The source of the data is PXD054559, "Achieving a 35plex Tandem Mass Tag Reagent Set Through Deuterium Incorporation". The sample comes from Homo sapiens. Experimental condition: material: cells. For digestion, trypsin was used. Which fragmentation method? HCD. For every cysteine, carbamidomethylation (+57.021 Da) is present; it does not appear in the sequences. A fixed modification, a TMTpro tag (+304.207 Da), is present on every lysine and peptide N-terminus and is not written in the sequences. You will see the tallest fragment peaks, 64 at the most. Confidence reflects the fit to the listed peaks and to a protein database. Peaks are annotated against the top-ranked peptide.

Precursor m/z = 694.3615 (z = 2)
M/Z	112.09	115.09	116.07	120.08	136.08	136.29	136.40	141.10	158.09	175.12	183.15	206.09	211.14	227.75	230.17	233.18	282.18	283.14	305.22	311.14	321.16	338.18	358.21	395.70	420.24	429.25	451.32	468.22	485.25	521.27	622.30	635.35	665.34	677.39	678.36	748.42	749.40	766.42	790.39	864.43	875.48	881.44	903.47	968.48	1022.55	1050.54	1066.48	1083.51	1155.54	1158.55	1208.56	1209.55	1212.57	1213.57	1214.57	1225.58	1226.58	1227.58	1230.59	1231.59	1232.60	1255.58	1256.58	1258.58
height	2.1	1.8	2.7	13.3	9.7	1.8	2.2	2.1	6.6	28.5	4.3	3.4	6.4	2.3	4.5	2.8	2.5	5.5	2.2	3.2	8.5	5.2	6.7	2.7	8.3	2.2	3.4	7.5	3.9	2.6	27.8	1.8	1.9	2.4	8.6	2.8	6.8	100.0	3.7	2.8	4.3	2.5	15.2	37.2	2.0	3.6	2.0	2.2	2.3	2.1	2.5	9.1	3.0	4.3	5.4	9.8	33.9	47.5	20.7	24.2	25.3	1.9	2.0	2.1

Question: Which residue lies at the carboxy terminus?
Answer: That is arginine (R).

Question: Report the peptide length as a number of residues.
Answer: A total of 9 residues.

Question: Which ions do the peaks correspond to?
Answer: 175.12 is y1, 338.18 is y2, 485.25 is y3, 766.42 is y6, 881.44 is y7, 968.48 is y8, 420.24 is b1, 622.30 is b3, 790.39 is b5, 903.47 is b6, 1050.54 is b7, 158.09 is y1-NH3, 321.16 is y2-NH3, 468.22 is y3-NH3, 678.36 is y5-NH3, 749.40 is y6-NH3, 864.43 is y7-NH3, 875.48 is a6, 1022.55 is a7, 183.15 is internal PL-CO, 211.14 is internal PL, 282.18 is internal APL, 283.14 is internal FY-CO, 311.14 is internal FY, 358.21 is internal PLF, 429.25 is internal APLF, 521.27 is internal PLFY, 112.09 is immonium R-NH3, 120.08 is immonium F, 136.08 is immonium Y, 305.22 is whole tag

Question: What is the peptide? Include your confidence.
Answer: DSDAPLFYR
Posterior probability: 99%

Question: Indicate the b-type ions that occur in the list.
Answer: b1, b3, b5, b6 and b7.

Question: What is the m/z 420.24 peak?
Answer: m/z 420.24 corresponds to b1, i.e. the first residue (D), charge 1+.